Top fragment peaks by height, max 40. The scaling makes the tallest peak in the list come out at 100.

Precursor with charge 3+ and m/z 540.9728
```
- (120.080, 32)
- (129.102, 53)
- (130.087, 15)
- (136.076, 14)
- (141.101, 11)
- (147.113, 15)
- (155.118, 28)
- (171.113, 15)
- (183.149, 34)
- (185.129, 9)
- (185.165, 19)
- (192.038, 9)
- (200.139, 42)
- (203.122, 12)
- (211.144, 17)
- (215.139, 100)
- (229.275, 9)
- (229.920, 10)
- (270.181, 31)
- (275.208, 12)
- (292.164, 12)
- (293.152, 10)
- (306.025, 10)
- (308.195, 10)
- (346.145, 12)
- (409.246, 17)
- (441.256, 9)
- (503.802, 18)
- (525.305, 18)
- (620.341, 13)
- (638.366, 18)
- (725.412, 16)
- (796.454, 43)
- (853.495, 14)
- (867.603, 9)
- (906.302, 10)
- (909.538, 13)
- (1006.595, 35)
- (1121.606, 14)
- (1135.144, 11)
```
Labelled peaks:
m/z 147.11: y1
m/z 275.21: y2
m/z 525.31: y4
m/z 725.41: y6
m/z 796.45: y7
m/z 909.54: y8
m/z 1006.60: y9
m/z 503.80: y9^2
m/z 1121.61: y10
m/z 270.18: b3
m/z 130.09: y1-NH3
m/z 129.10: a2
m/z 346.15: int VMD
m/z 136.08: immonium Y
Candidate: VGIVMDPIASISYKK
Confidence: very high, 99%
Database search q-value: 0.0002
Stretches of unproven order: V1-I3, V4-M5, S10-I11, S12-Y13

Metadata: The sample was digested using trypsin. Fragmentation by HCD; spectra measured on Q Exactive.